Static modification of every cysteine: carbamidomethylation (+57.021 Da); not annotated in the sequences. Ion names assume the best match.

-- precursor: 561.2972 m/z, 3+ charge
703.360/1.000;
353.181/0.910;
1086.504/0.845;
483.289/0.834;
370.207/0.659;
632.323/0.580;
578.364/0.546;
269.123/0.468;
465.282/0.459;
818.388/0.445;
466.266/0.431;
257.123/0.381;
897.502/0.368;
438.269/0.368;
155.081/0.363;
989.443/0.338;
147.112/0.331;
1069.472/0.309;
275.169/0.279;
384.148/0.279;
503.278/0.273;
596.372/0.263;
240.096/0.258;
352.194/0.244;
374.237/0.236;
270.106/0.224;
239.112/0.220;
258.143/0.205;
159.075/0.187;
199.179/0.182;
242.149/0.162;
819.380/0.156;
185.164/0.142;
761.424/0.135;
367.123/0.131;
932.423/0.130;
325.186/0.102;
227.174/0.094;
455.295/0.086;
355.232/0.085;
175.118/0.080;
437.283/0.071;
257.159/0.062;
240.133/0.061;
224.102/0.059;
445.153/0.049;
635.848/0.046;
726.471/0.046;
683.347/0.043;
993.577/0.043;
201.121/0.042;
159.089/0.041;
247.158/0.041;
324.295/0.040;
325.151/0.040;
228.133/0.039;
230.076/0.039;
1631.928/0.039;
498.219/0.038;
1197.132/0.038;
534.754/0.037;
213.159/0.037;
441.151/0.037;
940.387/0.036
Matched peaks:
147.112 → y1
155.081 → int(PG)
199.179 → int(LI-CO)
227.174 → int(LI)
228.133 → int(VQ)
230.076 → int(NN(deam))
239.112 → b2-H2O
240.096 → b2-NH3
242.149 → int(QL)
257.123 → b2
257.159 → y2-H2O
258.143 → y2-NH3
269.123 → int(PGN)
275.169 → y2
352.194 → b3-H2O
353.181 → b3-NH3
355.232 → int(QLI)
370.207 → b3
374.237 → y3
384.148 → int(PGNN(deam))
445.153 → int(N(deam)AEE)
455.295 → a4
465.282 → b4-H2O
466.266 → b4-NH3
483.289 → b4
503.278 → y4
534.754 → y10-H2O++
578.364 → b5-H2O
596.372 → b5
632.323 → y5
703.360 → y6
818.388 → y7
932.423 → y8
989.443 → y9
1069.472 → y10-NH3
1086.504 → y10
Assignment: QQLIIPGNN(deam)AEEVQK (prob. 0.95)
Chemical formula: C72H120N20O26 | Theoretical neutral mass: 1680.8683 Da | Mass error: +0.9 ppm | Cleavages seen: 13 of 14 | Organism: Caenorhabditis elegans | Residues whose order the peaks leave open: none

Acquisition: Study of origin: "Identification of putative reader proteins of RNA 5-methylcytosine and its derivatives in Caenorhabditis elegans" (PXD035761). Taxon: Caenorhabditis elegans. RNA pulldown study to find proteins that read 5-methylcytosine (m5C) and its oxidised derivatives (hm5C, hm5Cm, f5C) in C. elegans. Biotinylated RNA baits carrying modified cytosines in single-strand, double-strand and loop contexts were incubated with whole-worm lysates from gravid adults, with beads-only and unmodified-C baits as controls, in biological triplicate. Sample details: material: whole worm lysate, RNA bait pulldown; time: gravid adult; medium: NGM plates with E. coli HB101. Digestion: trypsin. Measured on Q Exactive. Fragments with a clear isotope pattern were recalculated as singly charged ions.